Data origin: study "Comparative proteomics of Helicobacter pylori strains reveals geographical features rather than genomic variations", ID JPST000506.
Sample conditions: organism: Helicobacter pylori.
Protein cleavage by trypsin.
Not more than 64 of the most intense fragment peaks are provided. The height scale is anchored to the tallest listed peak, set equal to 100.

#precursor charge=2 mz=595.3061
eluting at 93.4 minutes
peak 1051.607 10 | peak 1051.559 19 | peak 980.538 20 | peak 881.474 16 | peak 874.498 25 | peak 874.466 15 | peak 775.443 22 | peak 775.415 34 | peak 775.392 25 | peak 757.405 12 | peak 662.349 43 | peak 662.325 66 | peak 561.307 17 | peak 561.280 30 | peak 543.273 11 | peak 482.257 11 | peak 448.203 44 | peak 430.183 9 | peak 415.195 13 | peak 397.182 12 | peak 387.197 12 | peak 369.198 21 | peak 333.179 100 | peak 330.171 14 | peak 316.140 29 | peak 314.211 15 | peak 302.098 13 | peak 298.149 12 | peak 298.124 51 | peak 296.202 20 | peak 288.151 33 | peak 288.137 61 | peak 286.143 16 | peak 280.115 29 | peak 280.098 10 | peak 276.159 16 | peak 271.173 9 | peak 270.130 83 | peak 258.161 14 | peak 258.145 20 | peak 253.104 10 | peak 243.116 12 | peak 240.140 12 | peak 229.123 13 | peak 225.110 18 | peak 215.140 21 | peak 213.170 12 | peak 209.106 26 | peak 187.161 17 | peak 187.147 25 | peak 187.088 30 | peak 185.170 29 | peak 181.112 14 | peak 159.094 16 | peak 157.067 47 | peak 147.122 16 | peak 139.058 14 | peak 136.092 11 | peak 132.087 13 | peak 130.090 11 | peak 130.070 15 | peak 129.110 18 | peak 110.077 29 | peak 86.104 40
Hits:
  EWVITLDGEK (0.99)
Theoretical neutral mass: 1188.6027 Da
Precursor error: -4.2 ppm
Explained intensity: 42%
Bond coverage: 7 of 9
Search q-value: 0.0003
Order not fixed by the main ion series: E1-W2, E9-K10
Interpreted peaks: 276.16 y2, 333.18 y3, 448.20 y4, 561.28 y5, 662.33 y6, 775.42 y7, 874.50 y8, 316.14 b2, 415.20 b3, 130.09 y1-NH3, 258.15 y2-H2O, 430.18 y4-H2O, 543.27 y5-H2O, 757.41 y7-H2O, 298.12 b2-H2O, 397.18 b3-H2O, 288.14 a2, 387.20 a3, 286.14 internal-LDG, 302.10 internal-DGE, 314.21 internal-VIT, 330.17 internal-TLD, 159.09 imm. W